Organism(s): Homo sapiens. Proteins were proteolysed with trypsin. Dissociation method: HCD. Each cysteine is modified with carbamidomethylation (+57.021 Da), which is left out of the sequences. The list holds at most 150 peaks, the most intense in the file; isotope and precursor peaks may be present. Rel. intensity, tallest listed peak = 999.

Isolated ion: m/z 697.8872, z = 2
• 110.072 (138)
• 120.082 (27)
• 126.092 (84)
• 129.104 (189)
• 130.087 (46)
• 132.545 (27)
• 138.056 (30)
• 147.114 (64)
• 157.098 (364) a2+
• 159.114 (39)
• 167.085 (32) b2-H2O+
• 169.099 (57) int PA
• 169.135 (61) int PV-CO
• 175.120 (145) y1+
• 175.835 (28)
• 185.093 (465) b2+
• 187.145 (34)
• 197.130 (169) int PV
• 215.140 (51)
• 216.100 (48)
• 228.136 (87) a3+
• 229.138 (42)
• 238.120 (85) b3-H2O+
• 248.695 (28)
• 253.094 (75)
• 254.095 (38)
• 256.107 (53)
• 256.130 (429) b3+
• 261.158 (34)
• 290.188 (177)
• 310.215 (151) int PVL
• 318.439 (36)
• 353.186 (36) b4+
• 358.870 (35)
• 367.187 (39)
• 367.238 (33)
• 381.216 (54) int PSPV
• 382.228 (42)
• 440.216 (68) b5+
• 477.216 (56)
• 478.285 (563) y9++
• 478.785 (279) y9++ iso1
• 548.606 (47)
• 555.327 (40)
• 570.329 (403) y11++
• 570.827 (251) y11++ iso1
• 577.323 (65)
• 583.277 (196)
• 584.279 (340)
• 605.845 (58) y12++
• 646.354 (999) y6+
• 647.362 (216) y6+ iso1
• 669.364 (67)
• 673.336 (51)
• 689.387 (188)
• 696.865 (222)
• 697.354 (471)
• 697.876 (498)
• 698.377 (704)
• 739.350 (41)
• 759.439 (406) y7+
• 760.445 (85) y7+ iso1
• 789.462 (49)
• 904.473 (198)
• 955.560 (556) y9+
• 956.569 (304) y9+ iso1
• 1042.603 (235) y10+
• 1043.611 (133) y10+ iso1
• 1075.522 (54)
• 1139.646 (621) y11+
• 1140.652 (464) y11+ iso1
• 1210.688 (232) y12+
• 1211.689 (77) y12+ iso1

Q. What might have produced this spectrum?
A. SPAPSPVLPSSSLR (0.99)

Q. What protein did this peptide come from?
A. Cullin-9 (CUL9, Q8IWT3), residues 1457 to 1470.

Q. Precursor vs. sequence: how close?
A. Against the calculated m/z of 697.8855, the error is +2.4 ppm.

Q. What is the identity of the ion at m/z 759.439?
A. m/z 759.439 is y7+: the last 7 residues (LPSSSLR), charge 1+.

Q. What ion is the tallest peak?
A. Ion y6+ is the peak at m/z 646.354: the last 6 residues (PSSSLR), charge 1+.